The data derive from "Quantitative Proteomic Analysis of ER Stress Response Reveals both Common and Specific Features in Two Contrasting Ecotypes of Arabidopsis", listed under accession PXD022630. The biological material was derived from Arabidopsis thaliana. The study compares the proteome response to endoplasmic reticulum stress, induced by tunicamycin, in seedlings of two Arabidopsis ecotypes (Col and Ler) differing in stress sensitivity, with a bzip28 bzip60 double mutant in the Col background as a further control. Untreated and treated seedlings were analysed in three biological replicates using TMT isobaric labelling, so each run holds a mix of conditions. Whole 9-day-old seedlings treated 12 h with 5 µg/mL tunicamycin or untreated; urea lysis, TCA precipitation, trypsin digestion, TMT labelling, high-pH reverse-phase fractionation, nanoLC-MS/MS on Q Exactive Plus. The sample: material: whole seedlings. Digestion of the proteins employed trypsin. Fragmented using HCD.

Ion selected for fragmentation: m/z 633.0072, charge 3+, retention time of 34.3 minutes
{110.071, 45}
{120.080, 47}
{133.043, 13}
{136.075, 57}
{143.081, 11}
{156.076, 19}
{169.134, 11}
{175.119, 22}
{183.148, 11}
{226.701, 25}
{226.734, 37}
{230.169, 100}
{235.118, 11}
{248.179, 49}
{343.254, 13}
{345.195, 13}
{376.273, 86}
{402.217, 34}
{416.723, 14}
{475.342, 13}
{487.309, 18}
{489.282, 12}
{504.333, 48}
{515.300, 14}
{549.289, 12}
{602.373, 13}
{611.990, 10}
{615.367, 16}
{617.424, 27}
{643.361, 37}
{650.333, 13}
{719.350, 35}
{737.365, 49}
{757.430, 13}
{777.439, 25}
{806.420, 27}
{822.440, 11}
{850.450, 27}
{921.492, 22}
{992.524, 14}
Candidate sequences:
#1 [+229.1629]-GN[+0.9840]FTSIAAQC[+57.0215]LQK[+229.1629] 0.90
Precursor error: -9.6 ppm | Explained intensity: 54% | Bonds covered: 11 of 12 | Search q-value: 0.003 | Residues whose order the peaks leave open: G1-N2
Matched peaks:
{110.071, 45} (?)
{120.080, 47} (imm. F)
{133.043, 13} (imm. C(cam))
{136.075, 57} (?)
{143.081, 11} (AA internal)
{156.076, 19} (?)
{169.134, 11} (?)
{175.119, 22} (?)
{183.148, 11} (?)
{226.701, 25} (?)
{226.734, 37} (?)
{230.169, 100} (whole tag)
{235.118, 11} (?)
{248.179, 49} (?)
{343.254, 13} (?)
{345.195, 13} (?)
{376.273, 86} (y1)
{402.217, 34} (b2)
{416.723, 14} (?)
{475.342, 13} (?)
{487.309, 18} (y2-17)
{489.282, 12} (?)
{504.333, 48} (y2)
{515.300, 14} (?)
{549.289, 12} (b3)
{602.373, 13} (?)
{611.990, 10} (?)
{615.367, 16} (?)
{617.424, 27} (y3)
{643.361, 37} (?)
{650.333, 13} (b4)
{719.350, 35} (b5-18)
{737.365, 49} (b5)
{757.430, 13} (?)
{777.439, 25} (y4)
{806.420, 27} (?)
{822.440, 11} (?)
{850.450, 27} (b6)
{921.492, 22} (b7)
{992.524, 14} (b8)